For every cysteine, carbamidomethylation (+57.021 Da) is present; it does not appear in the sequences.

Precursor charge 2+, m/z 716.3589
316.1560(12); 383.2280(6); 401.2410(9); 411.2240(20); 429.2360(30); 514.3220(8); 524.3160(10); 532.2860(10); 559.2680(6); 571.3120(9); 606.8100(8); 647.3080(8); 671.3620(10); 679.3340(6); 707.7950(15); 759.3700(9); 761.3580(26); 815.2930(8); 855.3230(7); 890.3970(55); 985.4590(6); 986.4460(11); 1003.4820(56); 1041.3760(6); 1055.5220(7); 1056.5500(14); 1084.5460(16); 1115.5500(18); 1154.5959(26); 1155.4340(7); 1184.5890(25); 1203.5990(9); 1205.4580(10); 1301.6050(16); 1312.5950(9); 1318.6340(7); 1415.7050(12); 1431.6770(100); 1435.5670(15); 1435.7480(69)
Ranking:
1. IDSLLENDRQQT [99%]
Mods: none | Calculated mass: 1430.7001 Da | Mass error: +2.2 ppm | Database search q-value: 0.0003 | Species: Homo sapiens | Stretches of unproven order: Q11-T12
Fragment annotation: 316.1560 is b3, 401.2410 is a4, 411.2240 is b4-H2O, 429.2360 is b4, 524.3160 is b5-H2O, 532.2860 is y4, 647.3080 is y5, 671.3620 is b6, 761.3580 is y6, 890.3970 is y7, 985.4590 is y8-H2O, 986.4460 is y8-NH3, 1003.4820 is y8, 1056.5500 is b9, 1184.5890 is b10, 1203.5990 is y10, 1301.6050 is y11-NH3, 1318.6340 is y11

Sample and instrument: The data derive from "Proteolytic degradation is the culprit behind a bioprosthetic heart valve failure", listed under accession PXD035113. Sample source (organism): Homo sapiens. The study asks which factors drive structural valve deterioration of bioprosthetic heart valves fixed with ethylene glycol diglycidyl ether (EGDE) instead of glutaraldehyde. Proteomes of EGDE-treated bioprosthetic valves explanted because of structural valve deterioration were compared with native aortic valves excised for calcific aortic valve disease. Digested with trypsin. Instrument = maXis.